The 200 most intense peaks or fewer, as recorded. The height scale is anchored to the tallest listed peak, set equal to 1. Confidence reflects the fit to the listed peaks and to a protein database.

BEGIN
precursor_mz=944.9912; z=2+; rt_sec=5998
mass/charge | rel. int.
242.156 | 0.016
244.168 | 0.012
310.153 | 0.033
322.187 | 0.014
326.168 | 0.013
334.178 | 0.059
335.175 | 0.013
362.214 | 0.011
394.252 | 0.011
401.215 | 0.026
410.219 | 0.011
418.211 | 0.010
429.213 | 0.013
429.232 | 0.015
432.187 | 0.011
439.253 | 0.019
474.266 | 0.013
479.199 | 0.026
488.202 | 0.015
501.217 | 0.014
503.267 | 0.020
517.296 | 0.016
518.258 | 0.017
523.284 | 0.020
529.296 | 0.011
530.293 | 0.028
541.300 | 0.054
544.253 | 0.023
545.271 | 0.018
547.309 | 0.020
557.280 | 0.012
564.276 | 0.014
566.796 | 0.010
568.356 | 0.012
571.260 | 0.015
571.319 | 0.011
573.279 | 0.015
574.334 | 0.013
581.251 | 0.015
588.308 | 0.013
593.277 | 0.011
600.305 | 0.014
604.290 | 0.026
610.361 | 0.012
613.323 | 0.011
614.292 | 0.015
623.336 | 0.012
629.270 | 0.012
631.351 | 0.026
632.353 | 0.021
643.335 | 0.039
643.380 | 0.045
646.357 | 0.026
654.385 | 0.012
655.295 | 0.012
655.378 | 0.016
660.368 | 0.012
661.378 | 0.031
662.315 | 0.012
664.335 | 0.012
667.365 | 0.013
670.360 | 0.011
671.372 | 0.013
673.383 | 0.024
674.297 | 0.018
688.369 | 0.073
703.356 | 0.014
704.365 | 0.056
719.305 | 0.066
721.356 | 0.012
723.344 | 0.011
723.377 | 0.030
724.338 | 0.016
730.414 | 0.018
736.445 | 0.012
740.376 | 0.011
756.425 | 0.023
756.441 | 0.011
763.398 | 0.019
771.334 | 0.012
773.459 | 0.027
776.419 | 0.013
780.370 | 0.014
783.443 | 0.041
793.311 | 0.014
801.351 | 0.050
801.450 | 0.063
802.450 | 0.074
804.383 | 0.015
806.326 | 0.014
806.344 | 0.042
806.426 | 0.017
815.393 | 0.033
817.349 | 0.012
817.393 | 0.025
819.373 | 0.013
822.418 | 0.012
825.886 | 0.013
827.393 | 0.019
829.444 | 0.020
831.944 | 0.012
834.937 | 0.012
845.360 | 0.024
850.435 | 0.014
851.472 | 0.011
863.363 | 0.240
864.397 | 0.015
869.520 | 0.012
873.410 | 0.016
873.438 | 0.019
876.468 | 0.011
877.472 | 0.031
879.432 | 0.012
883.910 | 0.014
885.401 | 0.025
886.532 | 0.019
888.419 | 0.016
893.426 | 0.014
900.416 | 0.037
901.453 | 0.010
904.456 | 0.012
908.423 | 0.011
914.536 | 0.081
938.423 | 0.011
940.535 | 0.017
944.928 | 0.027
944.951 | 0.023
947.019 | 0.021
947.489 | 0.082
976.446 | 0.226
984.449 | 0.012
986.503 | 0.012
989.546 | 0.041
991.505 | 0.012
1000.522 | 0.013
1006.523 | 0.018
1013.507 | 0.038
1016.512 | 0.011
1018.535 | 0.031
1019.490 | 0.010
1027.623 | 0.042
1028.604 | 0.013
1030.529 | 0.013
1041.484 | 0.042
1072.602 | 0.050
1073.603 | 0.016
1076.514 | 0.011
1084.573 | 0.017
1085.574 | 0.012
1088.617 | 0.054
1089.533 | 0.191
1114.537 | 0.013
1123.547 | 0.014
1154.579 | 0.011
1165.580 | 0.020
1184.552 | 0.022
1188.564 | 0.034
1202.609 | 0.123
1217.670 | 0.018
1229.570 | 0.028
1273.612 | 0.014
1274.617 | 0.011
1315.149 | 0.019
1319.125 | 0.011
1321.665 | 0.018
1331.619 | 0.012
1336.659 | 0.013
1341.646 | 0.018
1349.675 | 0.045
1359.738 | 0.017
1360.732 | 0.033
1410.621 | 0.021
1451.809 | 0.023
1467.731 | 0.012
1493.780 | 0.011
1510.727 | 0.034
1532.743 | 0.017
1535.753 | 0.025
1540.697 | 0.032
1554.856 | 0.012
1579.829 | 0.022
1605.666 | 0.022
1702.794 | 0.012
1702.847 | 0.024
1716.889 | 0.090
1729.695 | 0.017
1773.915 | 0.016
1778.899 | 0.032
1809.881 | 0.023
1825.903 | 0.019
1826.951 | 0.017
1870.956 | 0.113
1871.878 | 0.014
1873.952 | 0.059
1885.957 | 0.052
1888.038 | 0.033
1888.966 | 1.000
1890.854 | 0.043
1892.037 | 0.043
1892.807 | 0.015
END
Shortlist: {"TAHSFEQVLTDITDAIK": "90%"}
Mods: none
Formula: C83H133N21O29
Calculated mass: 1887.9578 Da
Error: +5.3 ppm
Share of listed intensity explained: 26%
Bonds covered: 10 of 16
Protein's organism: Homo sapiens
Precursor neutral mass: 1887.968 Da
Order not fixed by the main ion series: T1-A2, S4-F5, E6-Q7, T13-A15, I16-K17
Labelled peaks: 310.15 b3+ | 429.23 y4-NH3+ | 529.30 y5-H2O+ | 530.29 y5-NH3+ | 544.25 b5+ | 547.31 y5+ | 655.30 b6-H2O+ | 801.35 b7+ | 815.39 b15++ | 850.44 y15-NH3++ | 876.47 y8+ | 900.42 b8+ | 989.55 y9+ | 1013.51 b9+ | 1088.62 y10+ | 1114.54 b10+ | 1229.57 b11+ | 1540.70 b14-H2O+ | 1579.83 y14+ | 1716.89 y15+ | 1888.97 precursor+

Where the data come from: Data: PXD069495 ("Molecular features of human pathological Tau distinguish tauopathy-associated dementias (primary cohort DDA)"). Sampled organism(s): Homo sapiens. Conditions of this sample: material: cerebral cortex; clinical group: chronic traumatic encephalopathy; extract: sarkosyl-insoluble fraction. The protease used was trypsin. What were the spectra measured on? timsTOF Pro.